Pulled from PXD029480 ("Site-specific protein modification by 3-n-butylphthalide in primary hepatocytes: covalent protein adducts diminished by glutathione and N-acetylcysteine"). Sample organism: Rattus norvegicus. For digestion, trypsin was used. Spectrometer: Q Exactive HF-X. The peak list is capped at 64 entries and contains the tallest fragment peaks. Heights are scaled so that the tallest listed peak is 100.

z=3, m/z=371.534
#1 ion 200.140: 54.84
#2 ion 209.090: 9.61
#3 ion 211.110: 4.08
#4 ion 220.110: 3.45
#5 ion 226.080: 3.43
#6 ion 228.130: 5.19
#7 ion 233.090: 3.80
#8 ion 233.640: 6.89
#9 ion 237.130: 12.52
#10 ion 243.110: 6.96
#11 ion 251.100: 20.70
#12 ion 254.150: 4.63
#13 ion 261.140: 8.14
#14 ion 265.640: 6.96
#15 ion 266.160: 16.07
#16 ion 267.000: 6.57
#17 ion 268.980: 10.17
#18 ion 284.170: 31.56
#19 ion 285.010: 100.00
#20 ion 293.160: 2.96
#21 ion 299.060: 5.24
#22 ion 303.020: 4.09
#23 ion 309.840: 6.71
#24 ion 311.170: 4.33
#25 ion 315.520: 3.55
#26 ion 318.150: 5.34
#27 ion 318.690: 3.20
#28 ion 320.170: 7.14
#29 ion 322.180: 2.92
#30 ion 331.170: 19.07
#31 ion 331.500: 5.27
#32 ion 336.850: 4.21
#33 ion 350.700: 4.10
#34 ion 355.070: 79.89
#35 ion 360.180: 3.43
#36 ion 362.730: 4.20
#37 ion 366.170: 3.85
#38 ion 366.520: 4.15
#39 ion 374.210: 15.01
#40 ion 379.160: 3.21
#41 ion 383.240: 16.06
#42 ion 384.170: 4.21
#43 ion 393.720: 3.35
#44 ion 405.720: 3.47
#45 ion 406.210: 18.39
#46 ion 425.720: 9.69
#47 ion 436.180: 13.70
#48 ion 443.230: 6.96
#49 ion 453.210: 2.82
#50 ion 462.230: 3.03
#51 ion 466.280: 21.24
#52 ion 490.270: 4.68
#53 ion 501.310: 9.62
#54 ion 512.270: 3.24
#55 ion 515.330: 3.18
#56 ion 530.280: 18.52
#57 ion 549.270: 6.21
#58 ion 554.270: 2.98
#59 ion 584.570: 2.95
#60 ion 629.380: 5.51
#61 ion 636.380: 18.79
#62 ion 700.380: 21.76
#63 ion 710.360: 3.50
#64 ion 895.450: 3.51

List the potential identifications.
NLGQGIM(ox)VHK [99%]

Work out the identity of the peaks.
| m/z | ion |
|---|---|
| 200.140 | a2 |
| 211.110 | b2-NH3 |
| 228.130 | b2 |
| 233.640 | y4-CH4SO(2+) |
| 265.640 | y4(2+) |
| 266.160 | y2-H2O |
| 284.170 | y2 |
| 322.180 | y5(2+) |
| 350.700 | y6(2+) |
| 383.240 | y3 |
| 384.170 | M(ox)VH internal |
| 406.210 | y7-NH3(2+) |
| 443.230 | y8(2+) |
| 453.210 | b5-NH3 |
| 530.280 | y4 |
| 636.380 | y6-CH4SO |
| 700.380 | y6 |

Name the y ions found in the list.
y2, y3, y4, y5, y6 and y8.

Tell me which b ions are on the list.
b2.

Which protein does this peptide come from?
Epoxide hydrolase 1 (Ephx1, P07687), residues 377 to 386.

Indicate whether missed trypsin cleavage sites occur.
No.